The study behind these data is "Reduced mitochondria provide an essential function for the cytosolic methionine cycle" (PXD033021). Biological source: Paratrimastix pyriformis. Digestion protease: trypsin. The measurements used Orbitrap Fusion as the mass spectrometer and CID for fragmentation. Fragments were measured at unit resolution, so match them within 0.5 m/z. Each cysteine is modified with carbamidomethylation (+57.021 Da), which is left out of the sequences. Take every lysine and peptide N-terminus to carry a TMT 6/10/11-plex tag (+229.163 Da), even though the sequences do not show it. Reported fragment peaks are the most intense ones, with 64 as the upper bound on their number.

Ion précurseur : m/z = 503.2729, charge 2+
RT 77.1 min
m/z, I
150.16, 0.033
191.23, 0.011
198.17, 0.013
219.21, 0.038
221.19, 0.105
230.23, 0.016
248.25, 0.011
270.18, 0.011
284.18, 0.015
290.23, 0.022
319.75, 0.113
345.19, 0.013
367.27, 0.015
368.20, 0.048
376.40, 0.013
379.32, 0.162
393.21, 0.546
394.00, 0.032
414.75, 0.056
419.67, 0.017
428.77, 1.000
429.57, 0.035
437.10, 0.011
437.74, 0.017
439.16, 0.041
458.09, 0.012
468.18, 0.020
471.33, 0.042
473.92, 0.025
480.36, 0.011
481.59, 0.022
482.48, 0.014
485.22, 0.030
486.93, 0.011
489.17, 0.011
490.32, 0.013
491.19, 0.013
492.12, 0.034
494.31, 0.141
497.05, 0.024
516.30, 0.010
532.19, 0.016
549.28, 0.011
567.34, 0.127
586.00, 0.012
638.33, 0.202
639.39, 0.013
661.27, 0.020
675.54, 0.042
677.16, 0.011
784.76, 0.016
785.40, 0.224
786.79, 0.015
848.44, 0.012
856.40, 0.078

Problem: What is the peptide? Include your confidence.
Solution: HTVAFAM (0.99)

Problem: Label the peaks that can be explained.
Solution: 150.16 -> y1; 221.19 -> y2; 319.75 -> b4^2+; 368.20 -> y3; 393.21 -> b5^2+; 428.77 -> b6^2+; 439.16 -> y4; 494.31 -> p-H2O^2+; 567.34 -> b3; 638.33 -> b4; 639.39 -> b4 isotope; 785.40 -> b5; 856.40 -> b6

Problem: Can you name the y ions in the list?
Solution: y1, y2, y3 and y4.

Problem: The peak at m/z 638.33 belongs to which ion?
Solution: The signal at m/z 638.33 is annotated b4: the first 4 residues (HTVA), charge 1+.